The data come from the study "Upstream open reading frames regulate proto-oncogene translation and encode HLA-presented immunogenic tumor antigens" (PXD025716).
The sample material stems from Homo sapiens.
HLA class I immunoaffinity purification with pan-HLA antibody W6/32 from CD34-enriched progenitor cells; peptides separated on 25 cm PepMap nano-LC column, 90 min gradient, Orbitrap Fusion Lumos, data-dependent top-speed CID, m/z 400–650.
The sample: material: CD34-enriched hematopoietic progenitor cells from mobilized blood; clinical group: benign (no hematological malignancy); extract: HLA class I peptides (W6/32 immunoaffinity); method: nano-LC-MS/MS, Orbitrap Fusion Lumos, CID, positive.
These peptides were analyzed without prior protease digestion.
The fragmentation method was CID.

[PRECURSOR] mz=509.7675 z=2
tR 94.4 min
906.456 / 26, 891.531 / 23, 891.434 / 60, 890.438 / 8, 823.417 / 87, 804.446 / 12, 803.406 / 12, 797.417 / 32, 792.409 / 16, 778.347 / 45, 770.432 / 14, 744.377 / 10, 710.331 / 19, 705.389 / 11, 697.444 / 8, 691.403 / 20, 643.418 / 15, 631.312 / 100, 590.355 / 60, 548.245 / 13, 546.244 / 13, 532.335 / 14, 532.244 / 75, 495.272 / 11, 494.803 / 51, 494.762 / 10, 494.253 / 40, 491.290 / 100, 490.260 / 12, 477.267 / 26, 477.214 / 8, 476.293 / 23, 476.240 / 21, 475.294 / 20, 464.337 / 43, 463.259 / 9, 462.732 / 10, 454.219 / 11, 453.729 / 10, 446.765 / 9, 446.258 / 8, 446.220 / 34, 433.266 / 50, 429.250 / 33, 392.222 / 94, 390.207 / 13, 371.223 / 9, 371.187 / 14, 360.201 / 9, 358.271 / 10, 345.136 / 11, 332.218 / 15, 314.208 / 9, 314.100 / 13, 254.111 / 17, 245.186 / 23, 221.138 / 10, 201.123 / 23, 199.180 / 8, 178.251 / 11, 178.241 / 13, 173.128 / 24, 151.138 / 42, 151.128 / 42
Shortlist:
  PLCDLTPIF (prob. 0.65)
  VTLEVIDTE (prob. 0.05)
Measured neutral mass: 1017.520 Da
Interpreted peaks for the first candidate:
* 477.27 = y4
* 590.36 = y5
* 705.39 = y6